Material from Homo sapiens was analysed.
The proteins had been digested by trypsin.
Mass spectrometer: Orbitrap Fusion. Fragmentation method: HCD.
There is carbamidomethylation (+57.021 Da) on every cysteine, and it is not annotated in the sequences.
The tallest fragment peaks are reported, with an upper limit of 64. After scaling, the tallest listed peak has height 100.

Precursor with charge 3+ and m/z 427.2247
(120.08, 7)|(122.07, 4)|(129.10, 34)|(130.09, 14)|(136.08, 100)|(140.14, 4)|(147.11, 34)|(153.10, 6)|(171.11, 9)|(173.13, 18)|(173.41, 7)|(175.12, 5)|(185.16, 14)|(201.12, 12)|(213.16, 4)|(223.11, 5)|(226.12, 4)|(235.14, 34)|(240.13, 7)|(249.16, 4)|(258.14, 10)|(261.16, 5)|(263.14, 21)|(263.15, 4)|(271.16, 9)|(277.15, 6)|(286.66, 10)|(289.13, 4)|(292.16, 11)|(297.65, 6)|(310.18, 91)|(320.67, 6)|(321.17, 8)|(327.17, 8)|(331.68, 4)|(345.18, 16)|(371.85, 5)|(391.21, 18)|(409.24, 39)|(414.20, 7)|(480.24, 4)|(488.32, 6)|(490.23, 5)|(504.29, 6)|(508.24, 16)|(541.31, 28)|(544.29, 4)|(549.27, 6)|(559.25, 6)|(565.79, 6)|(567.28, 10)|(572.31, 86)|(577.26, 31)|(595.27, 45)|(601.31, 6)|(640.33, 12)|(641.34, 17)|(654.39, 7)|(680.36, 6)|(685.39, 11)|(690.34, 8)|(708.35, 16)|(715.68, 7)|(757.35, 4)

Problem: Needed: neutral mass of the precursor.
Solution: 1278.652 Da; that is (m/z − 1.00728) times 3.

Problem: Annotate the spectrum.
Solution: 147.11 y1, 310.18 y2, 409.24 y3, 572.31 y4, 286.66 y4^2, 685.39 y5, 258.14 b2, 345.18 b3, 508.24 b4, 595.27 b5, 708.35 b6, 567.28 b9^2, 129.10 y1-H2O, 130.09 y1-NH3, 292.16 y2-H2O, 240.13 b2-H2O, 327.17 b3-H2O, 490.23 b4-H2O, 577.26 b5-H2O, 289.13 b5-H2O^2, 690.34 b6-H2O, 480.24 a4, 680.36 a6, 640.33 parent^2, 173.13 int. SI-CO, 201.12 int. SI, 235.14 int. YV-CO, 249.16 int. IY-CO, 263.14 int. YV, 277.15 int. IY, 136.08 imm Y

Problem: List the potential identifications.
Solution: KESYSIYVYK
Probability: 99%

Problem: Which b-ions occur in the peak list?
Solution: b2, b3, b4, b5, b6 and b9.